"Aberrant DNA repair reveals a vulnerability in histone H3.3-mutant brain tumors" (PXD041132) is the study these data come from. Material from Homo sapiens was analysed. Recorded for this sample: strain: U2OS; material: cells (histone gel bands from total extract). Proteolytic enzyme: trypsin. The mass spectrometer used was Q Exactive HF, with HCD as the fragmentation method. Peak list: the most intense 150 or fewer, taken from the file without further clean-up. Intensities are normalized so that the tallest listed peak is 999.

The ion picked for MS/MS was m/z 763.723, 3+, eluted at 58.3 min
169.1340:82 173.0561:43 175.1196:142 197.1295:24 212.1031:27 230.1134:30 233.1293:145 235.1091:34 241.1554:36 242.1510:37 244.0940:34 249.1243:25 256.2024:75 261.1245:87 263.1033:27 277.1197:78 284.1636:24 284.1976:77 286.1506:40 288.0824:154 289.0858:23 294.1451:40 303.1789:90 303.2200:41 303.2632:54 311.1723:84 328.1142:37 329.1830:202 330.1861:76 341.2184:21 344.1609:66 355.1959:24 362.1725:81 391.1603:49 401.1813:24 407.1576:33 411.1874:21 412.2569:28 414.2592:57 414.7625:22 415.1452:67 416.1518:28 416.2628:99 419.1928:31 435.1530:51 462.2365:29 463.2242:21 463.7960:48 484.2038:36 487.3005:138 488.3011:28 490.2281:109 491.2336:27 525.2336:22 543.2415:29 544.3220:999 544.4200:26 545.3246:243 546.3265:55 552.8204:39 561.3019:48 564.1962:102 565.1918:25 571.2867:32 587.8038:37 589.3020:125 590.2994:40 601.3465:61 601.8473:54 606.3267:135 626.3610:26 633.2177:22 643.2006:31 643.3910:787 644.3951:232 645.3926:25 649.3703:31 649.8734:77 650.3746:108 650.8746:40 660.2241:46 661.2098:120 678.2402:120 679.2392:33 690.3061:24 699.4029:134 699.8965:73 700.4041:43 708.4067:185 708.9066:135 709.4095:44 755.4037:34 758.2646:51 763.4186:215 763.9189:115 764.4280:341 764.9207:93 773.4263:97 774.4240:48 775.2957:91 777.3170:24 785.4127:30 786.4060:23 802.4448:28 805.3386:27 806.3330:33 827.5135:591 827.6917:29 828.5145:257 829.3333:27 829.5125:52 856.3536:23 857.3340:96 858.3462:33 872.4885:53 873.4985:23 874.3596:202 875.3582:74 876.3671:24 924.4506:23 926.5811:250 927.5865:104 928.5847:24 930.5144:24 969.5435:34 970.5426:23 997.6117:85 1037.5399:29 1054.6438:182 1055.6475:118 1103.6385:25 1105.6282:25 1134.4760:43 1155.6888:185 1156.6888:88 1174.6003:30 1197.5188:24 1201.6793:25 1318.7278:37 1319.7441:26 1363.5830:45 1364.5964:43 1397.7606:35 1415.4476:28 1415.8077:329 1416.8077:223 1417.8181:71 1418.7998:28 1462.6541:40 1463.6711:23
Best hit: DGDFENPVPYTGAVK(+56.03)VGAIQR
Chance of being right: 90%
Modifications: propionylation on K15 | Formula: C102H157N27O33 | Share of listed intensity explained: 74% | Protein match: Endoplasmic reticulum resident protein 29 (ERP29, P30040) | Neutral mass: 2288.147 Da | Stretches of unproven order: D1-G2, P9-Y10
Marked peaks: y1+ = 175.1196; y2+ = 303.1789; y3+ = 416.2628; y4+ = 487.3005; y5+ = 544.3220; y6+ = 643.3910; y7+ = 827.5135; y7++ = 414.2592; y8+ = 926.5811; y8++ = 463.7960; y9+ = 997.6117; y10+ = 1054.6438; y11+ = 1155.6888; y13+ = 1415.8077; y13++ = 708.4067; b2+ = 173.0561; b3+ = 288.0824; b4+ = 435.1530; b5+ = 564.1962; b6+ = 678.2402; b7+ = 775.2957; b8+ = 874.3596; b10+ = 1134.4760; b13+ = 1363.5830; b14+ = 1462.6541; y2-NH3+ = 286.1506; y6-NH3+ = 626.3610; y13-H2O++ = 699.4029; b6-H2O+ = 660.2241; b6-NH3+ = 661.2098; b7-NH3+ = 758.2646; b8-H2O+ = 856.3536; b8-NH3+ = 857.3340; a4+ = 407.1576; internal PV-CO = 169.1340; internal PV = 197.1295; internal NP = 212.1031; internal TGA = 230.1134; internal PY-CO = 233.1293; internal DF-CO = 235.1091; internal IQ = 242.1510; internal EN = 244.0940; internal FE-CO = 249.1243; internal VK(+56.03)-CO = 256.2024; internal PY = 261.1245; internal DF = 263.1033; internal FE = 277.1197; internal VK(+56.03) = 284.1976; internal NPV = 311.1723; internal TGAV = 329.1830; internal K(+56.03)VG = 341.2184; internal PYT-H2O = 344.1609; internal PYT = 362.1725; internal FEN = 391.1603; internal GAVK(+56.03) = 412.2569; internal PYTG = 419.1928; internal PYTGA = 490.2281; internal PYTGAV = 589.3020; b3+ isotope = 289.0858; internal TGAV isotope = 330.1861; y7++ isotope = 414.7625; y4+ isotope = 488.3011; internal PYTGA isotope = 491.2336; y5+ isotope = 545.3246; y5+ 2nd isotope = 546.3265; y6+ isotope = 644.3951; y6+ 2nd isotope = 645.3926; b6+ isotope = 679.2392; y13++ isotope = 708.9066; y13++ 2nd isotope = 709.4095; y7+ isotope = 828.5145; y7+ 2nd isotope = 829.5125; b8+ isotope = 875.3582; b8+ 2nd isotope = 876.3671; y8+ isotope = 927.5865; y8+ 2nd isotope = 928.5847; y10+ isotope = 1055.6475; y11+ isotope = 1156.6888; b13+ isotope = 1364.5964; y13+ isotope = 1416.8077; y13+ 2nd isotope = 1417.8181